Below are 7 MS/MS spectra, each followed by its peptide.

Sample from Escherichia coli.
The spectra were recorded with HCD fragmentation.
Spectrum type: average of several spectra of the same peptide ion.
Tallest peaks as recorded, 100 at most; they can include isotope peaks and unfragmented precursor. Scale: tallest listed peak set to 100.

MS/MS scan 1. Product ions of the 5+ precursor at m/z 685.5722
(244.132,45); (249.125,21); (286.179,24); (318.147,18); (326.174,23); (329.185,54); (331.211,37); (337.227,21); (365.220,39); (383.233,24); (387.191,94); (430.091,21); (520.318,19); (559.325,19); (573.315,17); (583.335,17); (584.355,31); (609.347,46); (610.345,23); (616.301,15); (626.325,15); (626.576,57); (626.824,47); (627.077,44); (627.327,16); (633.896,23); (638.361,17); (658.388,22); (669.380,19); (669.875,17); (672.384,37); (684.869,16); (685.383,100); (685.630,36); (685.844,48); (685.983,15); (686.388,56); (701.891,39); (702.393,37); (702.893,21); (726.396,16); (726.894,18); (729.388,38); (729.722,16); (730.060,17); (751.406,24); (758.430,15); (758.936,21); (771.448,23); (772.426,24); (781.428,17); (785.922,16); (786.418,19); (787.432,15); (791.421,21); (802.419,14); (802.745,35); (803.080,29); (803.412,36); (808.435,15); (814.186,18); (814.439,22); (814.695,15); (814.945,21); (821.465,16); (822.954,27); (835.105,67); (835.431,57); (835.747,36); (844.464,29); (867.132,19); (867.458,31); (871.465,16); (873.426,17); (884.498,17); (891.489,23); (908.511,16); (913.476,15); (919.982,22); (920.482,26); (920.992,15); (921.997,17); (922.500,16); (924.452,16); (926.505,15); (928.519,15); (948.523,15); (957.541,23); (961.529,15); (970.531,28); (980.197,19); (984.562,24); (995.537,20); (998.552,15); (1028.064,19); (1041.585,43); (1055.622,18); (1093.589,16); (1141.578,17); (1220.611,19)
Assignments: 573.315: y5 | 669.380: y12²⁺ | 669.875: y12²⁺ isotope | 672.384: y6 | 726.396: y13-NH3²⁺ | 726.894: y13-NH3²⁺ isotope | 771.448: y7 | 791.421: y14²⁺ | 808.435: b8-NH3 | 867.132: y23³⁺ | 867.458: y23³⁺ isotope | 891.489: y8-NH3 | 908.511: y8 | 913.476: b17-NH3²⁺ | 919.982: y17²⁺ | 920.482: y17²⁺ isotope | 920.992: y17²⁺ 2nd isotope | 921.997: b17²⁺ | 922.500: b17²⁺ isotope | 995.537: y9 | 1093.589: y20-NH3²⁺
Putative IDs:
#1 GLLELNGKPLWQHVADALMTQLSHVVVNANR, 90%

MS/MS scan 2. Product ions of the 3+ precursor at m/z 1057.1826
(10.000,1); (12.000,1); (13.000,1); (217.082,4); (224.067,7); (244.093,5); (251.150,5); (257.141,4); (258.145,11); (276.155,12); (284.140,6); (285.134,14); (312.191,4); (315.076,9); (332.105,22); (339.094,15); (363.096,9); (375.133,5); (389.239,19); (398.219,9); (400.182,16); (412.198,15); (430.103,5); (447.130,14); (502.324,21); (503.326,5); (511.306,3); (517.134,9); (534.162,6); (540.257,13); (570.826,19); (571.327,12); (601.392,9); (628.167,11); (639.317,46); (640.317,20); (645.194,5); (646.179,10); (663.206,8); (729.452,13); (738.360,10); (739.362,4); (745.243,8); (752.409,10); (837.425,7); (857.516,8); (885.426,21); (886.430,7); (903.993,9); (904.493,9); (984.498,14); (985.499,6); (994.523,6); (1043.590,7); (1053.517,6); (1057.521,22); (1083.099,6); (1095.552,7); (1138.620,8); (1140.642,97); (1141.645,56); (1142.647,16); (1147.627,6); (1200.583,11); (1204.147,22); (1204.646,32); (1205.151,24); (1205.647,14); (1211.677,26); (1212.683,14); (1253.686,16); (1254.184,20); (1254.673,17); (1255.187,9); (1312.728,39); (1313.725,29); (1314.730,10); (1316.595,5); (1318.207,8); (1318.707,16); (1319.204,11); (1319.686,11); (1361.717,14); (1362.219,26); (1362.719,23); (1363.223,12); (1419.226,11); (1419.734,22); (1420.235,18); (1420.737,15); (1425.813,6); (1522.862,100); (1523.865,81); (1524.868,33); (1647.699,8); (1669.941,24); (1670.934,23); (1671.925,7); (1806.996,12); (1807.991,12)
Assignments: 217.082: SE internal | 244.093: DQ internal | 251.150: LH internal | 257.141: HF-CO internal | 258.145: y2-H2O | 276.155: y2 | 284.140: PW internal | 285.134: HF internal | 312.191: PIT internal | 315.076: b3-H2O | 332.105: DSE internal | 363.096: C[+57.0215]DS internal | 375.133: DQM internal | 389.239: y3 | 398.219: LHF internal | 412.198: PWQ internal | 430.103: b4-H2O | 502.324: y4 | 503.326: y4 isotope | 511.306: LLHF internal | 517.134: b5-H2O | 540.257: PWQQ internal | 570.826: y9²⁺ | 571.327: y9²⁺ isotope | 601.392: y5 | 639.317: PWQQV internal | 640.317: PWQQV internal isotope | 646.179: b6-H2O | 729.452: y6 | 745.243: b7-H2O | 752.409: PWQQVL internal | 857.516: y7 | 903.993: y15²⁺ | 904.493: y15²⁺ isotope | 1043.590: y8 | 1140.642: y9 | 1141.645: y9 isotope | 1142.647: y9 2nd isotope | 1204.147: y20²⁺ | 1204.646: y20²⁺ isotope | 1205.151: y20²⁺ 2nd isotope | 1205.647: y20²⁺ 3rd isotope | 1211.677: y10 | 1212.683: y10 isotope | 1253.686: y21²⁺ | 1254.184: y21²⁺ isotope | 1254.673: y21²⁺ 2nd isotope | 1255.187: y21²⁺ 3rd isotope | 1312.728: y11 | 1313.725: y11 isotope | 1314.730: y11 2nd isotope | 1318.207: y22²⁺ | 1318.707: y22²⁺ isotope | 1319.204: y22²⁺ 2nd isotope | 1319.686: y22²⁺ 3rd isotope | 1361.717: y23²⁺ | 1362.219: y23²⁺ isotope | 1362.719: y23²⁺ 2nd isotope | 1363.223: y23²⁺ 3rd isotope | 1419.226: y24²⁺ | 1419.734: y24²⁺ isotope | 1420.235: y24²⁺ 2nd isotope | 1420.737: y24²⁺ 3rd isotope | 1425.813: y12 | 1522.862: y13 | 1523.865: y13 isotope | 1524.868: y13 2nd isotope | 1669.941: y14 | 1670.934: y14 isotope | 1671.925: y14 2nd isotope | 1806.996: y15 | 1807.991: y15 isotope
Putative IDs:
#1 GN[+0.9840]C[+57.0215]DSEVDQMLLHFPITAPWQQVLLEK, 99%

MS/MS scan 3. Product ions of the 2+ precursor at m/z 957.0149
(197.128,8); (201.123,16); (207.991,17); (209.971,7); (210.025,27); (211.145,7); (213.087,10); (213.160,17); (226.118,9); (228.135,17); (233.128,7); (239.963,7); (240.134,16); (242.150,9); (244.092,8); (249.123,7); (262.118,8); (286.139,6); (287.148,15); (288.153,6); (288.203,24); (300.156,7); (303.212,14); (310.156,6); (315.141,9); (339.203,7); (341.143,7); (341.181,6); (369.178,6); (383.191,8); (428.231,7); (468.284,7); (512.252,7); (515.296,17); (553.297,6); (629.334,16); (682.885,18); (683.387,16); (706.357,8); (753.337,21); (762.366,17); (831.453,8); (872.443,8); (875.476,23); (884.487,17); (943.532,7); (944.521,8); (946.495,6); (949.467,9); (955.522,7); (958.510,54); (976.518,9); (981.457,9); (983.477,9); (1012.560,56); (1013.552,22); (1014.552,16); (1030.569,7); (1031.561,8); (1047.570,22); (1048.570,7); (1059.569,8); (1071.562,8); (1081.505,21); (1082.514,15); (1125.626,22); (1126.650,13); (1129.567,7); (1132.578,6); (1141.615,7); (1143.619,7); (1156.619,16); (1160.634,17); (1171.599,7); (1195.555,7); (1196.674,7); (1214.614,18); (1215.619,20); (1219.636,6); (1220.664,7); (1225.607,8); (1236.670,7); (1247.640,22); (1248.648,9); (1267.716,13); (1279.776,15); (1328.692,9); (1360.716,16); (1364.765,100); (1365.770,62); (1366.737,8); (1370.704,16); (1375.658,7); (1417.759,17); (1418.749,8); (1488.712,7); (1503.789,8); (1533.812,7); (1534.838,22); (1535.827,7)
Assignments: 288.203: y2 | 383.191: b4 | 553.297: b6 | 831.453: y7 | 946.495: y8 | 1059.569: y9 | 1143.619: y10-NH3 | 1160.634: y10 | 1247.640: y11 | 1248.648: y11 isotope | 1360.716: y12 | 1417.759: y13 | 1418.749: y13 isotope
Putative IDs:
#1 GLPDLGISTLDDVLTDIR, 90%

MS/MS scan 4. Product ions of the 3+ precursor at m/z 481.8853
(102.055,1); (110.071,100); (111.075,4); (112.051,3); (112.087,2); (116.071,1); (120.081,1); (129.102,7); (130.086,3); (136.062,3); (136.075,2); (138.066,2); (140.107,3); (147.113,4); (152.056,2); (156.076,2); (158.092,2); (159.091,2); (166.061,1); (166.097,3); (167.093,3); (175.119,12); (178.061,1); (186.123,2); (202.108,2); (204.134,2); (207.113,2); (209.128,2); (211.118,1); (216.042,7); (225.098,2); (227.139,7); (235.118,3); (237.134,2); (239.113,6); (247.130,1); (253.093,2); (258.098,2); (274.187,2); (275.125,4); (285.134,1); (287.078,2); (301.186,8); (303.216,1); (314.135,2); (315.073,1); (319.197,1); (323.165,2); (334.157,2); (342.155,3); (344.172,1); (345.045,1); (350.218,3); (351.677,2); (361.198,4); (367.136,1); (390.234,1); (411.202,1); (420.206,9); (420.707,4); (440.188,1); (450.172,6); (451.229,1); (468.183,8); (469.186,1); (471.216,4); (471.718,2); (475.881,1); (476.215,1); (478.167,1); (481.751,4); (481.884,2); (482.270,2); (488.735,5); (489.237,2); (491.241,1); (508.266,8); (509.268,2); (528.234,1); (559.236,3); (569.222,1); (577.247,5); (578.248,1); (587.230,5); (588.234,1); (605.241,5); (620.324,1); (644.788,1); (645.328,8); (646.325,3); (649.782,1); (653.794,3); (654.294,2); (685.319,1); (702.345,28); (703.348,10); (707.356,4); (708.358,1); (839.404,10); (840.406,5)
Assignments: 110.071: immonium H | 111.075: immonium H isotope | 112.087: immonium R-NH3 | 120.081: immonium F | 158.092: y1-NH3 | 159.091: immonium W | 175.119: y1 | 211.118: a2 | 225.098: DH-CO internal | 239.113: b2 | 247.130: HH-CO internal | 253.093: DH internal | 275.125: HH internal | 285.134: HF internal | 323.165: y4²⁺ | 334.157: FW internal | 342.155: GHF internal | 344.172: y2-NH3 | 351.677: y5²⁺ | 361.198: y2 | 367.136: NDH internal | 420.206: y6²⁺ | 420.707: y6²⁺ isotope | 440.188: a4 | 450.172: b4-H2O | 468.183: b4 | 469.186: b4 isotope | 471.216: HFW internal | 475.881: precursor-H2O³⁺ | 476.215: precursor-H2O³⁺ isotope | 481.884: precursor³⁺ | 488.735: y7²⁺ | 489.237: y7²⁺ isotope | 491.241: y3-NH3 | 508.266: y3 | 509.268: y3 isotope | 528.234: GHFW internal | 577.247: a5 | 578.248: a5 isotope | 587.230: b5-H2O | 588.234: b5-H2O isotope | 605.241: b5 | 644.788: y10-H2O²⁺ | 645.328: y4 | 646.325: y4 isotope | 653.794: y10²⁺ | 654.294: y10²⁺ isotope | 685.319: y5-NH3 | 702.345: y5 | 703.348: y5 isotope | 839.404: y6 | 840.406: y6 isotope
Putative IDs:
#1 HTNDHHGHFWR, 99%

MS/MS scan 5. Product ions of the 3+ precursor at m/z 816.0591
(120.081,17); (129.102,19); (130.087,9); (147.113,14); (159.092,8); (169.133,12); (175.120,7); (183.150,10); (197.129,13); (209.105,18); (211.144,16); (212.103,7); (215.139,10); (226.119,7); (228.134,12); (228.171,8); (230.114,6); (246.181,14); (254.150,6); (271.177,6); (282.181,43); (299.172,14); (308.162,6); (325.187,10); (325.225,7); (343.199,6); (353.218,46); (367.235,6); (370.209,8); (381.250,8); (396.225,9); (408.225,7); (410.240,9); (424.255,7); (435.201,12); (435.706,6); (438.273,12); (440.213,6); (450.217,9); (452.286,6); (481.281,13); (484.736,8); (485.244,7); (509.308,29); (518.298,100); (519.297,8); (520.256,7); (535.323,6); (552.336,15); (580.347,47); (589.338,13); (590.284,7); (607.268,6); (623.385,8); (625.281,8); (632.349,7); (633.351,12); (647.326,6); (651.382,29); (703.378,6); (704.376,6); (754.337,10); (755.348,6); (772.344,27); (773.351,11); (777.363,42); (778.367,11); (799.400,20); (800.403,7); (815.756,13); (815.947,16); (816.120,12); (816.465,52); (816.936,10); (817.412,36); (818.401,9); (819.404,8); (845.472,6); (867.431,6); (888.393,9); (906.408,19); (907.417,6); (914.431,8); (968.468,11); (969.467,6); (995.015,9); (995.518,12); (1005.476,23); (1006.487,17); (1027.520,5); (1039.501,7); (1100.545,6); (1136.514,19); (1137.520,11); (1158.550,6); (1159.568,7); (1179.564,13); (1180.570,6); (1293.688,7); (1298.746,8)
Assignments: 120.081: immonium F | 129.102: y1-H2O | 130.087: y1-NH3 | 147.113: y1 | 209.105: b2 | 212.103: AGT-H2O internal | 228.134: VAG internal | 230.114: AGT internal | 325.187: PVAG internal | 343.199: AGTL internal | 435.201: b8²⁺ | 435.706: b8²⁺ isotope | 450.217: y4 | 484.736: b9²⁺ | 485.244: b9²⁺ isotope | 520.256: b10²⁺ | 590.284: b12-H2O²⁺ | 607.268: b6-H2O | 625.281: b6 | 754.337: b7-H2O | 755.348: b7-H2O isotope | 772.344: b7 | 773.351: b7 isotope | 777.363: y7 | 778.367: y7 isotope | 888.393: y8-H2O | 906.408: y8 | 907.417: y8 isotope | 968.468: b9 | 969.467: b9 isotope | 1005.476: y9 | 1006.487: y9 isotope | 1039.501: b10 | 1136.514: y10 | 1137.520: y10 isotope | 1179.564: b12-H2O | 1180.570: b12-H2O isotope
Putative IDs:
#1 HAPTMSFPVAGTLMVEPTESESK, 99%

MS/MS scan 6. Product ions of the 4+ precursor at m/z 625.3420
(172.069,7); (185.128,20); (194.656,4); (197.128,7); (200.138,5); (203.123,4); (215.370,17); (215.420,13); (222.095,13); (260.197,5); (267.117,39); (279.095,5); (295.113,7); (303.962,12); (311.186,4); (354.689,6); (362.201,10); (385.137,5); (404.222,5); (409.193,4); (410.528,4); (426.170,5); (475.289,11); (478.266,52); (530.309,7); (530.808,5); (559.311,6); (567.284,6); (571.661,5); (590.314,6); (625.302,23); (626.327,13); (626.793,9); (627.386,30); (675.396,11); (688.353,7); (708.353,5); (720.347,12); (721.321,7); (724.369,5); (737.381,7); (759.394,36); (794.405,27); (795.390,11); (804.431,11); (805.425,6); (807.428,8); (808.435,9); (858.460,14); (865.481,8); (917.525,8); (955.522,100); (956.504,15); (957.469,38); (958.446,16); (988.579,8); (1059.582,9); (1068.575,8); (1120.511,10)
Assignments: 172.069: b2 | 260.197: y2 | 530.309: y10²⁺ | 530.808: y10²⁺ isotope | 675.396: y6 | 720.347: b13²⁺ | 804.431: y7 | 805.425: y7 isotope | 808.435: y15²⁺ | 917.525: y8 | 988.579: y9 | 1059.582: y10
Putative IDs:
#1 GNEQQVNLDKLTVAALEGKTELK, 90%

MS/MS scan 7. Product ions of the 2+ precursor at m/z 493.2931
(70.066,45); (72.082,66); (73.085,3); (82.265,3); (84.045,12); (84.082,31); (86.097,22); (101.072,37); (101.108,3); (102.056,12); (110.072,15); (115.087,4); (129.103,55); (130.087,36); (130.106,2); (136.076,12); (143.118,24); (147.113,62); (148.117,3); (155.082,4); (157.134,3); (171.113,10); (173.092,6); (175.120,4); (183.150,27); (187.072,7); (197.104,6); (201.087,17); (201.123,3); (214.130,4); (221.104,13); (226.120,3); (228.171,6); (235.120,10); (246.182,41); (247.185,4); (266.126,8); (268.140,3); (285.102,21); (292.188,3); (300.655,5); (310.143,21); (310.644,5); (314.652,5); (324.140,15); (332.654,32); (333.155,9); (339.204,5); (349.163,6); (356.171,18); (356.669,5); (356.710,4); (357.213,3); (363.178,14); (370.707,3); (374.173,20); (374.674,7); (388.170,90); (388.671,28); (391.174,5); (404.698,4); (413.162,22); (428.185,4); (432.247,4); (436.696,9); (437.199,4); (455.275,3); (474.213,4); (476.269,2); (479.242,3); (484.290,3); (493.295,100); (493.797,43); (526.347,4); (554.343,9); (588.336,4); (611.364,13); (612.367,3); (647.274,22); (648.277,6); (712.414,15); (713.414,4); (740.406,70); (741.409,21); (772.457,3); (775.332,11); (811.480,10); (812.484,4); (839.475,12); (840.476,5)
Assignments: 72.082: immonium V | 73.085: immonium V isotope | 84.045: immonium E-H2O | 84.082: immonium K-NH3 | 86.097: immonium L/I | 101.108: immonium K | 102.056: immonium E | 129.103: y1-H2O | 130.087: y1-NH3 | 130.106: y1-H2O isotope | 147.113: y1 | 148.117: y1 isotope | 197.104: b2-NH3 | 214.130: b2 | 228.171: y2-H2O | 246.182: y2 | 247.185: y2 isotope | 268.140: b3-NH3 | 357.213: y3-H2O | 370.707: b8²⁺ | 432.247: y4 | 455.275: b5 | 484.290: precursor-H2O²⁺ | 493.295: precursor²⁺ | 493.797: precursor²⁺ isotope | 526.347: a6 | 554.343: b6 | 588.336: y6 | 611.364: b7 | 612.367: b7 isotope | 712.414: a8 | 713.414: a8 isotope | 740.406: b8 | 741.409: b8 isotope | 772.457: y8 | 811.480: a9 | 812.484: a9 isotope | 839.475: b9 | 840.476: b9 isotope
Putative IDs:
#1 GRALGVGEVK, 99%